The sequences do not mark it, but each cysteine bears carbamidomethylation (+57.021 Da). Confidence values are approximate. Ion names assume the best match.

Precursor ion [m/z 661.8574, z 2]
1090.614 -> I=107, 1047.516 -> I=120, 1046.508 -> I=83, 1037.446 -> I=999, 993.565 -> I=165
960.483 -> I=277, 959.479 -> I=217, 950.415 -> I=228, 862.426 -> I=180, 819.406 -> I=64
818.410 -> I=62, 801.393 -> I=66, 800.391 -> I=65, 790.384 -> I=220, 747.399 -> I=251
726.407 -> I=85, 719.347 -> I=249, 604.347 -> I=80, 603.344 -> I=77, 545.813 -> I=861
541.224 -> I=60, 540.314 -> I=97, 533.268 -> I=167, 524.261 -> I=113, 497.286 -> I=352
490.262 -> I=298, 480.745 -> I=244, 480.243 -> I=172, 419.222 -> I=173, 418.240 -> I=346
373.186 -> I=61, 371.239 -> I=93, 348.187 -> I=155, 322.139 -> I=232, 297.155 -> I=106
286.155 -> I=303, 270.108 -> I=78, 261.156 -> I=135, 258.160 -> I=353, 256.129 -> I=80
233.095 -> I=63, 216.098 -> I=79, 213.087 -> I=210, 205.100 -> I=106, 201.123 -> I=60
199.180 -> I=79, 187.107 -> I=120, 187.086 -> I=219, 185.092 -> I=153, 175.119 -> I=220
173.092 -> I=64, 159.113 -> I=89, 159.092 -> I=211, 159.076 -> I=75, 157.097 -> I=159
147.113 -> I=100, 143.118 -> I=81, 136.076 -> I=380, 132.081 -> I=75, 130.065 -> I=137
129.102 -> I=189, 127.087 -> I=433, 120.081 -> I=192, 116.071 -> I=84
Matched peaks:
  545.81 y10^2
  497.29 y9^2
  175.12 y1
  993.57 y9
  1090.61 y10
  205.10 a2
  726.41 y6
  233.10 b2
Peptide matches:
1) TMPPAVMHALVR: 90%
Modifications: none | Monoisotopic mass: 1321.6999 Da | Bonds covered: 4 of 11 | Source protein: Box C/D snoRNA protein 1 (A0A0F7SJ44) | Position in protein: 371-382 | Taxon: Phaffia rhodozyma
Apparently also in the isolation window: VWSCAWDGSVR (2+), giving b2 286.16, b3 373.19, y4 418.24, y5 533.27, y6 719.35, y7 790.38, y8 950.42, y9 1037.45

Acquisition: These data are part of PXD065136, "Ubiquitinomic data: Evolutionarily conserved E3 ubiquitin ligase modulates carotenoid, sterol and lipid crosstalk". This sample is of Phaffia rhodozyma origin. Recorded for this sample: strain: CBS 6938; material: cells; time: 12 h culture; extract: K-ε-GG ubiquitin remnant peptide enrichment. The digest was prepared with trypsin. The measurements used Q Exactive HF-X as the mass spectrometer and HCD for fragmentation.